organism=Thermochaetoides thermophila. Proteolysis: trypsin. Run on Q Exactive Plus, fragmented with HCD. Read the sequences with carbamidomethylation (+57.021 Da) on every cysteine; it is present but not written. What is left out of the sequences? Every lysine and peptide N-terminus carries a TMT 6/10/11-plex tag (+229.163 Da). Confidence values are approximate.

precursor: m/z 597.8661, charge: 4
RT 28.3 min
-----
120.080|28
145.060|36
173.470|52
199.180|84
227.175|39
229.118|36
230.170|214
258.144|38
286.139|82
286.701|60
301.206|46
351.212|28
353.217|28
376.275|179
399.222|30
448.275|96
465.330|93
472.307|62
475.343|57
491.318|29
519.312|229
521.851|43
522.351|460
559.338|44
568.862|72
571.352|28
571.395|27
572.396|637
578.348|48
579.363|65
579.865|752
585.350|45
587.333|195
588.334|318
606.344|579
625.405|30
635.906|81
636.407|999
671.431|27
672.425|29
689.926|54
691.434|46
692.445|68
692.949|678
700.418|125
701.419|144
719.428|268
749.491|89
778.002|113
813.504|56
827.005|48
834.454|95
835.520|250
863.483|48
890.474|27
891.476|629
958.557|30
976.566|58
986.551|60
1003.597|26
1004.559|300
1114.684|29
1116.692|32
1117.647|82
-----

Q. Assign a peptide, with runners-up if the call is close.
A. AFASLN[+0.9840]GLLIDNKPVK 99%

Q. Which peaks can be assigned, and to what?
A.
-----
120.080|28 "Imm-F"
145.060|36 "unknown"
173.470|52 "unknown"
199.180|84 "int LL-CO"
227.175|39 "int LL"
229.118|36 "int LN[+0.9840]"
230.170|214 "whole tag"
258.144|38 "unknown"
286.139|82 "int LN[+0.9840]G"
286.701|60 "y(3)(2+)"
301.206|46 "b(1)"
351.212|28 "unknown"
353.217|28 "unknown"
376.275|179 "y(1)"
399.222|30 "int LN[+0.9840]GL"
448.275|96 "b(2)"
465.330|93 "y(4)(2+)"
472.307|62 "int NK"
475.343|57 "y(2)"
491.318|29 "a(3)"
519.312|229 "b(3)"
521.851|43 "unknown"
522.351|460 "y(5)(2+)"
559.338|44 "unknown"
568.862|72 "unknown"
571.352|28 "y(6)-NH3(2+)"
571.395|27 "unknown"
572.396|637 "y(3)"
578.348|48 "a(4)"
579.363|65 "unknown"
579.865|752 "y(6)(2+)"
585.350|45 "unknown"
587.333|195 "int DNK"
588.334|318 "b(4)-H2O"
606.344|579 "b(4)"
625.405|30 "unknown"
635.906|81 "unknown"
636.407|999 "y(7)(2+)"
671.431|27 "unknown"
672.425|29 "unknown"
689.926|54 "unknown"
691.434|46 "a(5)"
692.445|68 "unknown"
692.949|678 "y(8)(2+)"
700.418|125 "int IDNK"
701.419|144 "b(5)-H2O"
719.428|268 "b(5)"
749.491|89 "y(9)(2+)"
778.002|113 "y(10)(2+)"
813.504|56 "unknown"
827.005|48 "y(11)-NH3(2+)"
834.454|95 "b(6)"
835.520|250 "y(11)(2+)"
863.483|48 "a(7)"
890.474|27 "unknown"
891.476|629 "b(7)"
958.557|30 "unknown"
976.566|58 "a(8)"
986.551|60 "b(8)-H2O"
1003.597|26 "unknown"
1004.559|300 "b(8)"
1114.684|29 "unknown"
1116.692|32 "unknown"
1117.647|82 "b(9)"
-----

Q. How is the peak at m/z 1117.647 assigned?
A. Ion b(9) is the peak at m/z 1117.647: the first 9 residues (AFASLNGLL), charge 1+.